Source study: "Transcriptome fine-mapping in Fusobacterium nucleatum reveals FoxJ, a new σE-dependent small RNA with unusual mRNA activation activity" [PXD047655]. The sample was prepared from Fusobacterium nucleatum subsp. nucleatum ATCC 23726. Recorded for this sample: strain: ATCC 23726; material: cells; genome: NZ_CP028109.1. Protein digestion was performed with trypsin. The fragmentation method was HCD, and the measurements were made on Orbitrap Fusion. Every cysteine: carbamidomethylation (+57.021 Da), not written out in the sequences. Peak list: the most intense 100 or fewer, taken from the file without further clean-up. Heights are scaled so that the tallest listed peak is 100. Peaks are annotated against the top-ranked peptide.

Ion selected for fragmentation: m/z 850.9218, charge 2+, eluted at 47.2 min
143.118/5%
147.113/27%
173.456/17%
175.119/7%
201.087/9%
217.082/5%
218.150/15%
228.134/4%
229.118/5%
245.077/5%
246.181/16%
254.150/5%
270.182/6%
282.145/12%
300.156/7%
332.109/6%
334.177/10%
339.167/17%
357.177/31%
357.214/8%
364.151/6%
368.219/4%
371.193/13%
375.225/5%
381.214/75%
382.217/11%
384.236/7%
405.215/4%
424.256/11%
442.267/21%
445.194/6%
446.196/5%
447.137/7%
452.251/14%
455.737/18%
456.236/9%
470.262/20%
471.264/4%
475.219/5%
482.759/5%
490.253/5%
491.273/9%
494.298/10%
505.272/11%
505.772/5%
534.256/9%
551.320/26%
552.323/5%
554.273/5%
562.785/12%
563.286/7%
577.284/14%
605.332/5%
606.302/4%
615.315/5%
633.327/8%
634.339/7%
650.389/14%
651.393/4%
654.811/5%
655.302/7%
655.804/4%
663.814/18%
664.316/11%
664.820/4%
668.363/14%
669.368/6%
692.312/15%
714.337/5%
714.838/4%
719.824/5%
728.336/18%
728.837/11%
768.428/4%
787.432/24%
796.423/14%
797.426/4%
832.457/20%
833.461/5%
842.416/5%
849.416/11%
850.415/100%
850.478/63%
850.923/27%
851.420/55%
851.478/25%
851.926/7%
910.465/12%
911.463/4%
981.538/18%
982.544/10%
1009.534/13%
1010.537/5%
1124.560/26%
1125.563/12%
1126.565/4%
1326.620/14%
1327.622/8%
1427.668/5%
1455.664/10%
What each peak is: 147.113 y1; 850.923 precursor²⁺; 1124.560 b10; 728.336 b13²⁺; 455.737 b8²⁺; 663.814 b12²⁺; 981.538 a9; 246.181 y2; 692.312 y6; 668.363 b6; 577.284 y5; 1326.620 b12; 796.423 b7; 1009.534 b9; 910.465 b8; 562.785 b10²⁺; 1125.563 b10 M+1; 664.316 b12²⁺ M+1; 505.272 b9²⁺; 728.837 b13²⁺ M+1; 982.544 a9 M+1; 1455.664 b13; 456.236 b8²⁺ M+1; 357.214 y3-H2O; 1327.622 b12 M+1; 384.236 b4; 563.286 b10²⁺ M+1; 447.137 int. N(+0.98)SDE; 655.302 b12-NH3²⁺; 332.109 int. SDE; 669.368 b6 M+1; 1427.668 a13; 1010.537 b9 M+1; 654.811 b12-H2O²⁺; 719.824 b13-NH3²⁺; 490.253 y4; 505.772 b9²⁺ M+1; 554.273 b10-NH3²⁺; 842.416 precursor-NH3²⁺; 375.225 y3; 655.804 b12-NH3²⁺ M+1; 797.426 b7 M+1; 911.463 b8 M+1; 1126.565 b10 M+2; 606.302 b11²⁺; 228.134 b3; 768.428 a7; 664.820 b12²⁺ M+2
Call: GGIRFHQNVN(+0.98)SDEVK
P(correct): 0.99
PTMs: deamidation on N10; Elemental formula: C72H113N23O25; Monoisotopic mass: 1699.8278 Da; Explained intensity: 38%; Protein: Glutamate dehydrogenase (gluD, D5RE87); Position in protein: 72-86; Protein's organism: Fusobacterium nucleatum